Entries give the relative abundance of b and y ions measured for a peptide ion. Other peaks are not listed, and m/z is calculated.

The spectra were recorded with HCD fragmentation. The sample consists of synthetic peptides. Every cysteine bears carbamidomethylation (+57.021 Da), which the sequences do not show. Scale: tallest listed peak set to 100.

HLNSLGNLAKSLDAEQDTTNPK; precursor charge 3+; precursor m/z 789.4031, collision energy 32
147.113|24.2% = y(1)
244.166|85.6% = y(2)
251.150|100.0% = b(2)
283.158|7.4% = b(5)^2
358.208|17.2% = y(3)
365.193|9.5% = b(3)
452.225|10.4% = b(4)
459.256|13.0% = y(4)
560.304|26.7% = y(5)
565.309|15.8% = b(5)
568.315|20.8% = b(11)^2
622.331|14.1% = b(6)
675.331|23.0% = y(6)
682.370|18.6% = b(13)^2
723.857|16.9% = y(13)^2
736.374|53.6% = b(7)
759.376|20.1% = y(14)^2
803.389|16.3% = y(7)
849.458|41.5% = b(8)
901.450|8.6% = y(17)^2
903.953|15.6% = b(17)^2
920.495|72.5% = b(9)
932.432|15.6% = y(8)
957.992|8.2% = y(18)^2
1001.508|7.9% = y(19)^2
1003.469|46.5% = y(9)
1058.529|33.4% = y(20)^2
1115.072|15.8% = y(21)^2
1118.496|56.8% = y(10)
1231.580|33.3% = y(11)
1318.612|60.9% = y(12)
1446.707|26.7% = y(13)
1517.744|14.4% = y(14)

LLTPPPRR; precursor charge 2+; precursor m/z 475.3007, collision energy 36
175.119|54.6% = y(1)
227.175|57.5% = b(2)
263.166|32.8% = y(4)^2
311.693|100.0% = y(5)^2
328.223|6.7% = b(3)
362.217|39.9% = y(6)^2
428.273|13.2% = y(3)
525.326|40.6% = y(4)
622.378|63.9% = y(5)
723.426|24.5% = y(6)
775.482|2.8% = b(7)

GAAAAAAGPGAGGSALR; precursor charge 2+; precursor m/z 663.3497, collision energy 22
129.066|1.0% = b(2)
175.119|4.3% = y(1)
200.103|8.5% = b(3)
271.140|16.9% = b(4)
288.203|1.7% = y(2)
342.177|34.9% = b(5)
359.240|1.7% = y(3)
393.217|1.3% = y(9)^2
413.214|51.8% = b(6)
457.246|3.2% = y(11)^2
484.251|59.0% = b(7)
492.765|2.5% = y(12)^2
503.294|2.2% = y(5)
528.283|7.4% = y(13)^2
541.273|41.2% = b(8)
560.315|12.6% = y(6)
563.802|4.2% = y(14)^2
599.320|4.0% = y(15)^2
631.352|4.1% = y(7)
688.374|2.2% = y(8)
766.384|8.4% = b(11)
785.426|68.5% = y(9)
823.406|2.0% = b(12)
842.448|100.0% = y(10)
913.485|50.6% = y(11)
984.522|30.5% = y(12)
1055.559|15.1% = y(13)

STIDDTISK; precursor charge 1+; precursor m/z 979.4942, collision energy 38
147.113|18.5% = y(1)
189.087|62.2% = b(2)
234.145|100.0% = y(2)
302.171|18.3% = b(3)
347.229|22.5% = y(3)
417.198|43.9% = b(4)
448.277|24.9% = y(4)
532.225|13.1% = b(5)
563.304|9.0% = y(5)
633.273|23.4% = b(6)
678.330|8.1% = y(6)